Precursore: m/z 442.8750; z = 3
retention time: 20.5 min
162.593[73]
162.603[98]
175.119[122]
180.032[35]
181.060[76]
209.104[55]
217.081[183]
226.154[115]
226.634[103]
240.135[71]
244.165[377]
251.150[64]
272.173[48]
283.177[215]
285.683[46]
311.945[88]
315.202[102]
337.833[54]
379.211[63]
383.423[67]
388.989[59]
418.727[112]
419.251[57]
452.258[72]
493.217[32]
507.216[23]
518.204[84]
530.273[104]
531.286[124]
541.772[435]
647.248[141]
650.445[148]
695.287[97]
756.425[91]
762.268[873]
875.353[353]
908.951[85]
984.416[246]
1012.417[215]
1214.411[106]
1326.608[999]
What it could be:
1) DEMRDDLHAPK [0.99]
Molecular formula: C54H87N17O20S
Monoisotopic mass: 1325.6034 Da
Precursor error: -0.2 ppm
Bonds covered: 6 of 10
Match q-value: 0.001
Peptide ends: one end was not made by the enzyme
Explained peaks:
- 1326.608: p
- 762.268: b6
- 541.772: y9²⁺
- 244.165: y2
- 875.353: b7
- 984.416: a8
- 283.177: y5²⁺
- 1012.417: b8
- 217.081: a2
- 647.248: b5
- 226.154: y2-H2O
- 226.634: y4²⁺
- 315.202: y3
- 518.204: internal MRDD
- 452.258: y4
- 251.150: internal LH
- 209.104: internal HA

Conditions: Origin (species): Carassius carassius. Conditions of this sample: material: brain; extract: phosphopeptides (TiO2 enrichment). Cleavage enzyme: trypsin. Measurements were performed with Q Exactive as the instrument.